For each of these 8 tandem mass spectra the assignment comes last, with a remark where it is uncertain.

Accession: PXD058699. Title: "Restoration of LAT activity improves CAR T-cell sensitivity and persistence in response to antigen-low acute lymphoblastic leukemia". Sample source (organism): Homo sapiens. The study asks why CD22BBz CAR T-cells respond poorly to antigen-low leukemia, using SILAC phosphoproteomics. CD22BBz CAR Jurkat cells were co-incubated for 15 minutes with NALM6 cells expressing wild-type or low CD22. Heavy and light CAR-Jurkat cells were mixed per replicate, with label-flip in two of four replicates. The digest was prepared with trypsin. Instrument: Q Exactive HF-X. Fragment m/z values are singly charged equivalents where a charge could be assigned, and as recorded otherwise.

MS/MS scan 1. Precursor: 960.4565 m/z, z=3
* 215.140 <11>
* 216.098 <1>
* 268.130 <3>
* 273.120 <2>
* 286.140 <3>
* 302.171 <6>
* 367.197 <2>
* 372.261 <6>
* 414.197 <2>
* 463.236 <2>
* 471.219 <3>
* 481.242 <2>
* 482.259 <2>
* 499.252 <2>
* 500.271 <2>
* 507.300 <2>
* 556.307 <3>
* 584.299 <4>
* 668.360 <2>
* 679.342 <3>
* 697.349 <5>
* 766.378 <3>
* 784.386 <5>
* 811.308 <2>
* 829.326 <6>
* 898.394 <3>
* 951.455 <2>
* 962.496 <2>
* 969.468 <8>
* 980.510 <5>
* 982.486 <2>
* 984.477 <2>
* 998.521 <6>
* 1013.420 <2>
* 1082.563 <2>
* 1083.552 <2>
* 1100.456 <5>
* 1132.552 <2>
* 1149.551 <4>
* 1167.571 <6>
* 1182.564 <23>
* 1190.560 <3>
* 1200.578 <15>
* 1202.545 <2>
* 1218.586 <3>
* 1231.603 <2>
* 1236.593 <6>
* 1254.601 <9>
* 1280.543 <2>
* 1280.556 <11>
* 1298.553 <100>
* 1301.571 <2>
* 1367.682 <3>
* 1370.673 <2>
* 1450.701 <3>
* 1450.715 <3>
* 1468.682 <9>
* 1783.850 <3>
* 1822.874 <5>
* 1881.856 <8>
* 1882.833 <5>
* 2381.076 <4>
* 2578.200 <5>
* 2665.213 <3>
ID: TLSPTPASATAPTSQGIPTSDEEST[Phospho]PKK
Estimated confidence: 0.65
Lower-ranked matches: TLSPTPASATAPTSQGIPTSDEES[Phospho]TPKK (confidence 0.25)
Assignments for the first candidate: 215.140: b2 | 216.098: int(SQ) | 268.130: int(SPT-18) | 273.120: int(SQG) | 286.140: int(SPT) | 302.171: b3 | 367.197: int(PTPA) | 372.261: y3 | 414.197: int(PTSQ) | 471.219: int(PTSQG) | 482.259: b5-18 | 499.252: int(PASATA) | 500.271: b5 | 668.360: b7 | 898.394: y7 | 980.510: b11-18 | 998.521: b11 | 1013.420: y8 | 1100.456: y9 | 1190.560: y23^2 | 1200.578: y11-98 | 1280.543: y11-18 | 1298.553: y11 | 1370.673: y13-98 | 1450.715: b16-18 | 1881.856: y17 | 2578.200: y25 | 2665.213: y26

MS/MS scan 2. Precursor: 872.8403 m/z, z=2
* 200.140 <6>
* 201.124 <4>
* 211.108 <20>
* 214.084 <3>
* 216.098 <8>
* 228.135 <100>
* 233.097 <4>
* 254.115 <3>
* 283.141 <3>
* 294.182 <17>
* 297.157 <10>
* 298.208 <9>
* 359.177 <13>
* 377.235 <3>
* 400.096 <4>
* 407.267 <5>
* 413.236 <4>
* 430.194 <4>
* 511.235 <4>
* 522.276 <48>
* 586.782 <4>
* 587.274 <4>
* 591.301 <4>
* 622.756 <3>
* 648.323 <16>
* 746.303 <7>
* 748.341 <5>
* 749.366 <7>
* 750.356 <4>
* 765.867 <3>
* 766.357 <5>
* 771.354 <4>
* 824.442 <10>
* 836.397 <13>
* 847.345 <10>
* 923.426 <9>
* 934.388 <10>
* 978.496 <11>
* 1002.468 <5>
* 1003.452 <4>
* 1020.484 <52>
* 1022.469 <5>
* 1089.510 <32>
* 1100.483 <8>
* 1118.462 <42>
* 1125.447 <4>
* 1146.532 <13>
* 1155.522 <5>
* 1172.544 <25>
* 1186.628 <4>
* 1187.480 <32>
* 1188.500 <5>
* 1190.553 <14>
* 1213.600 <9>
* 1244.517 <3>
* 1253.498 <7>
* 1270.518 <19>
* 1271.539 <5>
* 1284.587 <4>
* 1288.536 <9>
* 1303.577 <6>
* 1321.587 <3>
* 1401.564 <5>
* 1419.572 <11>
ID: VQMTS[Phospho]PSSTGS[Phospho]PMFK
Estimated confidence: 0.98
Elemental formula: C67H111N17O29P2S2 | Calculated monoisotopic mass: 1743.6650 Da | Precursor mass error: +0.6 ppm
Assignments: 200.140: a2 | 211.108: b2-17 | 228.135: b2 | 233.097: int(MT) | 294.182: y2 | 359.177: b3 | 400.096: int(MTS[Phospho]) | 430.194: int(PSSTG) | 522.276: y4 | 591.301: y5-98 | 648.323: y6-98 | 746.303: y6 | 749.366: y7-98 | 836.397: y8-98 | 847.345: y7 | 923.426: y9-98 | 1020.484: y10-98 | 1118.462: y10 | 1187.480: y11-98 | 1288.536: y12-98 | 1419.572: y13-98

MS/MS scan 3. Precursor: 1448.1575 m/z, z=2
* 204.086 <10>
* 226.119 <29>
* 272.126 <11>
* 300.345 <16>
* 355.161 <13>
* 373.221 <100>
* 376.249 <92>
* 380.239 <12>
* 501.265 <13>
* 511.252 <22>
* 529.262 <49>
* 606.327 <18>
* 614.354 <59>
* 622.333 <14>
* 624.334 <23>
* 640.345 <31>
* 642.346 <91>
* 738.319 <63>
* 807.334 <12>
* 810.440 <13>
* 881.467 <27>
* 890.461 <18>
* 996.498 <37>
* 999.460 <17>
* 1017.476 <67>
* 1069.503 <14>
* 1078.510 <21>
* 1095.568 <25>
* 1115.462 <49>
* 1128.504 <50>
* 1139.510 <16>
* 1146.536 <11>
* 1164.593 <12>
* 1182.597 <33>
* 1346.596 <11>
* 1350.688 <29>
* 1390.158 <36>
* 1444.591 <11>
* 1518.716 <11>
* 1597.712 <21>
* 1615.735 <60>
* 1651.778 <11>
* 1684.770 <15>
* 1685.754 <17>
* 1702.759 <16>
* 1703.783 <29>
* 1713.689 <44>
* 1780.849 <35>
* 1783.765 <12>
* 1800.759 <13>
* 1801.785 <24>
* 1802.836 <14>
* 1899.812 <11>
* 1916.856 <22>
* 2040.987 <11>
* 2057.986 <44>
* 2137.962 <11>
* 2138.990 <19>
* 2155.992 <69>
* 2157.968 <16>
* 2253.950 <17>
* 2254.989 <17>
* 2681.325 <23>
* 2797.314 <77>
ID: LPSSSGLPAADVSPATAEEPLS[Phospho]PST[Phospho]PTR
Estimated confidence: 0.80
Lower-ranked matches: LPSSSGLPAADVSPATAEEPLS[Phospho]PS[Phospho]TPTR (confidence 0.15)
Assignments for the first candidate: 272.126: int(PSS) | 355.161: int(PAAD) | 373.221: y3 | 501.265: a6 | 511.252: b6-18 | 529.262: b6 | 614.354: a7 | 624.334: b7-18 | 640.345: y6-98 | 642.346: b7 | 738.319: y6 | 807.334: y7-98 | 810.440: b9 | 881.467: b10 | 996.498: b11 | 1017.476: y9-98 | 1078.510: y21-98^2 | 1095.568: b12 | 1115.462: y9 | 1146.536: y10-98 | 1164.593: b13-18 | 1182.597: b13 | 1346.596: y12-98 | 1350.688: b15 | 1444.591: y12 | 1615.735: y15-98 | 1702.759: y16-98 | 1713.689: y15 | 1780.849: b19 | 1800.759: y16 | 1899.812: y17 | 1916.856: y18-98 | 2155.992: y21-98 | 2157.968: b22 | 2253.950: y21

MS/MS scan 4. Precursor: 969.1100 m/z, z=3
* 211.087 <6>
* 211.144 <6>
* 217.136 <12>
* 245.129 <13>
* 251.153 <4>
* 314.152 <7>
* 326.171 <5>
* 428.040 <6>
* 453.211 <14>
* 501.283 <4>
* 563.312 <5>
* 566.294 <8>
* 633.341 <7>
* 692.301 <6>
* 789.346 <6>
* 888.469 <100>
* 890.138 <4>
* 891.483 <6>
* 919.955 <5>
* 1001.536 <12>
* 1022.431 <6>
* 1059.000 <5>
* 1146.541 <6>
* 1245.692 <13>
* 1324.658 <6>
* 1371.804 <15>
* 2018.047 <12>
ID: VSTTTDSPVS[Phospho]PAQAAS[Phospho]PFIPLDELSSK
Estimated confidence: 0.25
Lower-ranked matches: VSTTTDS[Phospho]PVSPAQAAS[Phospho]PFIPLDELSSK (confidence 0.20); VSTTTDS[Phospho]PVS[Phospho]PAQAASPFIPLDELSSK (confidence 0.10); VS[Phospho]TTTDSPVSPAQAAS[Phospho]PFIPLDELSSK (confidence 0.05); none of these (confidence 0.40)
Assignments for the first candidate: 211.144: int(IP) | 217.136: int(PF-28) | 245.129: int(PF) | 326.171: int(PLD) | 501.283: y9^2 | 563.312: y5 | 566.294: y10-17^2 | 692.301: b7 | 888.469: y8 | 1001.536: y9 | 1059.000: y19^2 | 1245.692: y11 | 1324.658: b14-98

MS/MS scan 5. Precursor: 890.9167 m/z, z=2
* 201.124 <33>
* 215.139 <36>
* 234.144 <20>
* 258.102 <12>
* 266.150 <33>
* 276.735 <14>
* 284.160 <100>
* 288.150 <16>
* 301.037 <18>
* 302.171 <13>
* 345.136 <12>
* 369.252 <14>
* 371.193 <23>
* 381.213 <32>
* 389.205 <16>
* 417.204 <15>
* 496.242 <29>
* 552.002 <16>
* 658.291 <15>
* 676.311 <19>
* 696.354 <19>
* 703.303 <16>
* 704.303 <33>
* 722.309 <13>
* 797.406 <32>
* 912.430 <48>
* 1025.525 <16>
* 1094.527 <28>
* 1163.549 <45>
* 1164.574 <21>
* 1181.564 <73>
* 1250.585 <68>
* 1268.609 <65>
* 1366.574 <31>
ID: ITSLSSS[Phospho]LDTSLDFSK
Estimated confidence: 0.85
Lower-ranked matches: ITSLSS[Phospho]SLDTSLDFSK (confidence 0.15)
Elemental formula: C73H122N17O32P | Calculated monoisotopic mass: 1779.8179 Da | Precursor mass error: +0.5 ppm
Assignments for the first candidate: 201.124: int(SL) | 215.139: b2 | 234.144: y2 | 284.160: b3-18 | 302.171: b3 | 381.213: y3 | 389.205: int(TSLS) | 496.242: y4 | 696.354: y6 | 797.406: y7 | 912.430: y8 | 1025.525: y9 | 1094.527: y10-98 | 1181.564: y11-98 | 1268.609: y12-98 | 1366.574: y12

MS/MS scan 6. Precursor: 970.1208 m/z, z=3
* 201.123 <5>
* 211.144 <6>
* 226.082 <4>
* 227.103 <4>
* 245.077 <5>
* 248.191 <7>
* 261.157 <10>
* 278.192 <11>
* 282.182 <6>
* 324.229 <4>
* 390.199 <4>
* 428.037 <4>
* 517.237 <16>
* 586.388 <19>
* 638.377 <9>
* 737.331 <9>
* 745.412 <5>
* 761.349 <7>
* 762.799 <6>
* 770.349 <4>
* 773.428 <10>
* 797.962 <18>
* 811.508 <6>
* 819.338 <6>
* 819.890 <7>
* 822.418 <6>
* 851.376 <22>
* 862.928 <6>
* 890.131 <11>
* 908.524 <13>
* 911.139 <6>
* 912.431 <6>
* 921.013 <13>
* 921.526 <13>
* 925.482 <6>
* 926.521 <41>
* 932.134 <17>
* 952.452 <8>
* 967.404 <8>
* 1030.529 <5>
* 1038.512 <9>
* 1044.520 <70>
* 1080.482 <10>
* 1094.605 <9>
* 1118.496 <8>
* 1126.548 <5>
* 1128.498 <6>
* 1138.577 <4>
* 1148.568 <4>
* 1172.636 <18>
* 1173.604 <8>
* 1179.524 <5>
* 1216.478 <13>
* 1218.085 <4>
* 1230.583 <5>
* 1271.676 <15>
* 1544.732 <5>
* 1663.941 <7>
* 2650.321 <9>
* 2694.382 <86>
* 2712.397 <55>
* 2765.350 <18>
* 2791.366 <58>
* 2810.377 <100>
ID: RTGSDHT[Phospho]NPTS[Phospho]PLLVKPSDLLEENK
Estimated confidence: 0.80
Lower-ranked matches: RTGSDHTNPT[Phospho]S[Phospho]PLLVKPSDLLEENK (confidence 0.05); RTGSDHT[Phospho]NPT[Phospho]SPLLVKPSDLLEENK (confidence 0.05)
Assignments for the first candidate: 261.157: y2 | 324.229: int(PLL) | 390.199: y3 | 517.237: b5 | 737.331: b7-98 | 745.412: y6 | 762.799: b13^2 | 770.349: b14-98^2 | 797.962: y14^2 | 819.338: b14^2 | 819.890: b15-98^2 | 851.376: b8-98 | 1044.520: y9 | 1172.636: y10 | 1216.478: b11-98 | 1271.676: y11 | 1663.941: y15-98

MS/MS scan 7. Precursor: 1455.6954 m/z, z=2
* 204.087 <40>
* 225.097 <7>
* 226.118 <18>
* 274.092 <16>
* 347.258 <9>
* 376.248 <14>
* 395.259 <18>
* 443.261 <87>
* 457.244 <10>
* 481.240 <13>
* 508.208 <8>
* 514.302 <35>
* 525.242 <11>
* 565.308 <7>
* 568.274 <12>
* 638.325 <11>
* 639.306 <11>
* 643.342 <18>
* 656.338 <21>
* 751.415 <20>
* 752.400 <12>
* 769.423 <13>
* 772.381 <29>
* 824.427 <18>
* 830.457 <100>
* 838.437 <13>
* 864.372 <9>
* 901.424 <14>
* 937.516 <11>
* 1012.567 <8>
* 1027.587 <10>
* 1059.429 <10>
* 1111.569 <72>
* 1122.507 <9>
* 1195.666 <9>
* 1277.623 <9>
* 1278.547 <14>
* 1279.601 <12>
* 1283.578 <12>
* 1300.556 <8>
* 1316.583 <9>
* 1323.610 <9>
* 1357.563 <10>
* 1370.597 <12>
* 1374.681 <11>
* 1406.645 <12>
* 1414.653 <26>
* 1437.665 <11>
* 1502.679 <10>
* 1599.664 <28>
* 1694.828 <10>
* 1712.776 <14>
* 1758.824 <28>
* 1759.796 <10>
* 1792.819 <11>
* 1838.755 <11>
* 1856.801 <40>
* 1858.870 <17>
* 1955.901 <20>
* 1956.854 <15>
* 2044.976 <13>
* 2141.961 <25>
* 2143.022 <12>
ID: LSAQGQAISVVGSLSSM[Oxidation]S[Phospho]PLEEEAPQAK
Estimated confidence: 0.90
Lower-ranked matches: LSAQGQAISVVGSLSS[Phospho]M[Oxidation]SPLEEEAPQAK (confidence 0.05)
Elemental formula: C119H201N32O48PS | Calculated monoisotopic mass: 2909.3729 Da | Precursor mass error: +1.1 ppm
Assignments for the first candidate: 226.118: int(PQ) | 443.261: y4 | 457.244: b5 | 514.302: y5 | 568.274: b6-17 | 638.325: b7-18 | 639.306: b7-17 | 643.342: y6 | 656.338: b7 | 751.415: b8-18 | 752.400: b8-17 | 769.423: b8 | 772.381: y7 | 838.437: b9-18 | 901.424: y8 | 937.516: b10-18 | 1111.569: y10 | 1278.547: y11 | 1414.653: y13-98 | 1599.664: y14 | 1712.776: y15 | 1758.824: y17-98 | 1838.755: y17-18 | 1856.801: y17 | 1955.901: y18 | 2141.961: y20

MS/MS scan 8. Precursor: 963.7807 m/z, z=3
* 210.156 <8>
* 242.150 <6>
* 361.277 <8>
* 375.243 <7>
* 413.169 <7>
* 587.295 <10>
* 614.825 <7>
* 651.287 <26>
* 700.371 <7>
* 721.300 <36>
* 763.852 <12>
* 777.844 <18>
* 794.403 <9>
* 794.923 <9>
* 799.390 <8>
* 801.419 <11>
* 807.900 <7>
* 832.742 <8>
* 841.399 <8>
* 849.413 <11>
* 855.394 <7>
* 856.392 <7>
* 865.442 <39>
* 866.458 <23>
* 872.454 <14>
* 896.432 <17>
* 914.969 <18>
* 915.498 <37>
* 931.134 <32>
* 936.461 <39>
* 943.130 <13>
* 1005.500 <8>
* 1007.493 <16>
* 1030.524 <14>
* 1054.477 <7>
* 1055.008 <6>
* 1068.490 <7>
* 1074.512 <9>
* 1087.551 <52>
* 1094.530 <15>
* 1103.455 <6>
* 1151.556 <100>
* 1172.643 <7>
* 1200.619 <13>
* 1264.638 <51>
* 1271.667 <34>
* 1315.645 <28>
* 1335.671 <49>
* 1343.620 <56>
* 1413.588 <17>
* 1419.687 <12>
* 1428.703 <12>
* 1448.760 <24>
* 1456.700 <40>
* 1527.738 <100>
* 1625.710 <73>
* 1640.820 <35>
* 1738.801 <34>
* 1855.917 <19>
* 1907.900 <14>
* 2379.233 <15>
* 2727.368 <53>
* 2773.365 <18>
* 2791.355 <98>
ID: LDDS[Phospho]PRGPGQGSGHLAIGSAATLGSGGM[Oxidation]AR
Estimated confidence: 0.90
Elemental formula: C114H190N39O45PS | Calculated monoisotopic mass: 2888.3236 Da | Precursor mass error: -1.2 ppm
Assignments: 242.150: int(AIG) | 413.169: b4-98 | 587.295: y7-64 | 651.287: y7 | 721.300: b14^2 | 777.844: b15^2 | 865.442: y19^2 | 931.134: p-98^3 | 936.461: y10 | 1007.493: y11 | 1054.477: b22-18^2 | 1055.008: y24-17^2 | 1087.551: y13-64 | 1094.530: y12 | 1103.455: b10 | 1151.556: y13 | 1264.638: y14 | 1335.671: y15 | 1343.620: b14-98 | 1448.760: y16 | 1456.700: b15-98 | 1527.738: b16-98 | 1625.710: b16 | 1640.820: b17-98 | 1738.801: b17 | 1855.917: b20-98 | 2379.233: y26